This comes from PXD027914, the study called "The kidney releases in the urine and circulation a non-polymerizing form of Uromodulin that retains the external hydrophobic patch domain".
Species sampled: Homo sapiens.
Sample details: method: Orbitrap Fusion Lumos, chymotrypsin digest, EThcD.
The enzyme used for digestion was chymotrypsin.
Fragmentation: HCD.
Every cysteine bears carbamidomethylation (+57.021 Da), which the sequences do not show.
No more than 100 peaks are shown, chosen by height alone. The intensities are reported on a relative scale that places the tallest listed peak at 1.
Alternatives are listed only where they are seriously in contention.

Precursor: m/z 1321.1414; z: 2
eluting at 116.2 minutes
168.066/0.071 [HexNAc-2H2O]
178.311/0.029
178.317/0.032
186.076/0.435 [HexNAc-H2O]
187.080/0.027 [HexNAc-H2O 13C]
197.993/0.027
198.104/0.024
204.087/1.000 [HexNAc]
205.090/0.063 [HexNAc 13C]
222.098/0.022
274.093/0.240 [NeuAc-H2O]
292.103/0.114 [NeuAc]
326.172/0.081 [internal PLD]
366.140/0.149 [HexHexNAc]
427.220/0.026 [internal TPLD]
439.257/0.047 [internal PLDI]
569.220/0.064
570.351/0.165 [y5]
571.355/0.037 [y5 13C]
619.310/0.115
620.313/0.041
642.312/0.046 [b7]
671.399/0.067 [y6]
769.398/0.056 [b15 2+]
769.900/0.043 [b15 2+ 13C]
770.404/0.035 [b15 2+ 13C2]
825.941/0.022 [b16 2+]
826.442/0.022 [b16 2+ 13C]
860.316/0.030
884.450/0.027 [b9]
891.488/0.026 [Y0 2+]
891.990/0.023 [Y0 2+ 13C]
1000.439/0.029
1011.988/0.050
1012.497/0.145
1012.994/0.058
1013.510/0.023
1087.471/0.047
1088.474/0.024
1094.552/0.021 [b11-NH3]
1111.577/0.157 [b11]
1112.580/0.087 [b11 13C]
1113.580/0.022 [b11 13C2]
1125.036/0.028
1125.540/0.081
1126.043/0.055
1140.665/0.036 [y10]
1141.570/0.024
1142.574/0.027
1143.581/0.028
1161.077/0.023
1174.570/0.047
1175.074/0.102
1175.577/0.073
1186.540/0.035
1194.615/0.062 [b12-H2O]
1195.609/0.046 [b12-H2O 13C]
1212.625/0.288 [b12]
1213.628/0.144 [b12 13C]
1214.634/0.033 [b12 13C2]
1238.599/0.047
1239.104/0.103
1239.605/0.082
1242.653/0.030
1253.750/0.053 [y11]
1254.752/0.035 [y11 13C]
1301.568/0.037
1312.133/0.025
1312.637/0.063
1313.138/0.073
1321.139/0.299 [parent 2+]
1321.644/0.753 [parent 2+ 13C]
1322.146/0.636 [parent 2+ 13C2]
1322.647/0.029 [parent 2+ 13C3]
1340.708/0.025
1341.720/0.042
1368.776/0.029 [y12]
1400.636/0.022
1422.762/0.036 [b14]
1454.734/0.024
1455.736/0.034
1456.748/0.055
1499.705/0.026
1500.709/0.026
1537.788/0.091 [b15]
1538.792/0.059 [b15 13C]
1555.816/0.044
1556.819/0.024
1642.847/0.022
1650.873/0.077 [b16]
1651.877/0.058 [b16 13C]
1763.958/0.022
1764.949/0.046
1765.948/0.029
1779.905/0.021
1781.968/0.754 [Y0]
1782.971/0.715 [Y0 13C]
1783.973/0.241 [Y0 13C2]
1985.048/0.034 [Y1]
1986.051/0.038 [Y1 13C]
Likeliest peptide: AGGEVDLKNQVT[Glycan:O-HexNAc2Hex1NeuAc1]PLDIL
Reliability: 90%
Modified residues: O-linked sugar of composition HexNAc2Hex1NeuAc1 on T12; Calculated mass: 2640.2641 Da; From protein: Pro-epidermal growth factor (EGF, P01133); Protein positions: 790-806; Measured neutral mass: 2640.268 Da; Residues whose order the peaks leave open: A1-V5, K8-N9, Q10-V11, P13-L14